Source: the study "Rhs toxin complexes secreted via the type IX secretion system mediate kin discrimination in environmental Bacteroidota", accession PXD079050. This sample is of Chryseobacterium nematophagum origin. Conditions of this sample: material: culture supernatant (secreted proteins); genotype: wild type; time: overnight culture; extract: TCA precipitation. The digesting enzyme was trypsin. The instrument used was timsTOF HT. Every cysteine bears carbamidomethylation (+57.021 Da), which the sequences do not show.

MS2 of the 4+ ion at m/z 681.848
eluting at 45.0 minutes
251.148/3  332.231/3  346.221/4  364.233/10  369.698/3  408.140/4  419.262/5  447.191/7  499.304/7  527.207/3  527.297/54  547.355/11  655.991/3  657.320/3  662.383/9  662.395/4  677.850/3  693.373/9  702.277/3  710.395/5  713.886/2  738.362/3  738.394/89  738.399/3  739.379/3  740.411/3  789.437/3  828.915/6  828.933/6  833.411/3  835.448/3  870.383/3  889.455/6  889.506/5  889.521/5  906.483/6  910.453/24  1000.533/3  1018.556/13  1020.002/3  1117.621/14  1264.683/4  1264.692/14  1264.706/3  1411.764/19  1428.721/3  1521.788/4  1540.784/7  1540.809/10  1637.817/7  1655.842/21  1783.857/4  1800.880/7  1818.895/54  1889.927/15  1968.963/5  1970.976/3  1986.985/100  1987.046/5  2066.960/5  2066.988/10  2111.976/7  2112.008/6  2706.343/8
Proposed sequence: HIIYPNPAYDEFFVENIDKSKGK
Confidence: confident
Molecular formula: C127H186N30O37
Share of listed intensity explained: 76%
Bond coverage: 17 of 22
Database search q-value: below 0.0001
Protein: T9SS C-terminal target domain-containing protein (D1632_13800, A0A3M7L7E8)
Taxon: Chryseobacterium nematophagum
Order taken from the database: H1-I2, P5-N6, N16-I17, K21-K23
Peak identities:
| m/z | ion |
|---|---|
| 1986.985 | y17 |
| 738.394 | b6 |
| 527.297 | b4 |
| 1818.895 | y15 |
| 1655.842 | y14 |
| 1411.764 | y12 |
| 1889.927 | y16 |
| 1264.692 | y11 |
| 1117.621 | y10 |
| 1018.556 | y9 |
| 547.355 | y5 |
| 364.233 | b3 |
| 1540.809 | y13 |
| 662.383 | y6 |
| 499.304 | a4 |
| 1637.817 | y14-H2O |
| 447.191 | internal PAYD |
| 1800.880 | y15-H2O |
| 889.455 | b8-NH3 |
| 906.483 | b8 |
| 1968.963 | y17-H2O |
| 419.262 | y4 |
| 889.506 | y8 |
| 710.395 | a6 |
| 346.221 | b3-H2O |
| 408.140 | internal YDE |
| 369.698 | b6^2+ |
| 835.448 | b7 |
| 251.148 | b2 |
| 1000.533 | y9-H2O |
| 332.231 | y3 |
| 657.320 | b11^2+ |